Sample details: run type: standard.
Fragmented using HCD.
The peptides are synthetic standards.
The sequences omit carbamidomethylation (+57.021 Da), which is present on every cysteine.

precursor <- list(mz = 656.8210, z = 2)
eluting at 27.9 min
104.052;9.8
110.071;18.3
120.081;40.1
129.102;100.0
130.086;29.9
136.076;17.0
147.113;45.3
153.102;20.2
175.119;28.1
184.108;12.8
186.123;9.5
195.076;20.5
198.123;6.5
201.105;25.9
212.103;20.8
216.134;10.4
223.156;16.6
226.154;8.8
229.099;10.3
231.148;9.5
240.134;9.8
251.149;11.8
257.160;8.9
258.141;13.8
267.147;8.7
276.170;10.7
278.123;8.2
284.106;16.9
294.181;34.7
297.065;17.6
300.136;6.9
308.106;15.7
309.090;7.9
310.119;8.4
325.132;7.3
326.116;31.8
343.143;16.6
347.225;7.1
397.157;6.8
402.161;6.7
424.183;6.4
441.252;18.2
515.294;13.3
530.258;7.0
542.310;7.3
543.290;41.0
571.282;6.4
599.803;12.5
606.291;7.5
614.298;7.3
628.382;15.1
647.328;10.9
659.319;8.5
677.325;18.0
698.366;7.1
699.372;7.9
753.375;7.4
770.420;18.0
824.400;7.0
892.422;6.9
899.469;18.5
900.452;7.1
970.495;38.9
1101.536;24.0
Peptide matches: {"NPMAENSKFFK": "confident, 99%"}
Modifications: none | Formula: C59H89N15O17S | Calculated mass: 1311.6282 Da | Mass error: -0.5 ppm | Matched intensity: 51% | Cleavages seen: 8 of 10 | Neutral mass: 1311.627 Da | Order not shown by the fragments: N6-K8
Identified fragments:
104.052: imm. M
120.081: imm. F
129.102: y1-H2O+
130.086: y1-NH3+
147.113: y1+
184.108: a2+
195.076: b2-NH3+
212.103: b2+
276.170: y2-H2O+
294.181: y2+
300.136: internal-PMA
325.132: b3-H2O+
326.116: b3-NH3+
343.143: b3+
397.157: b4-NH3+
402.161: internal-AENS
441.252: y3+
599.803: y10++
770.420: y6+
899.469: y7+
970.495: y8+
1101.536: y9+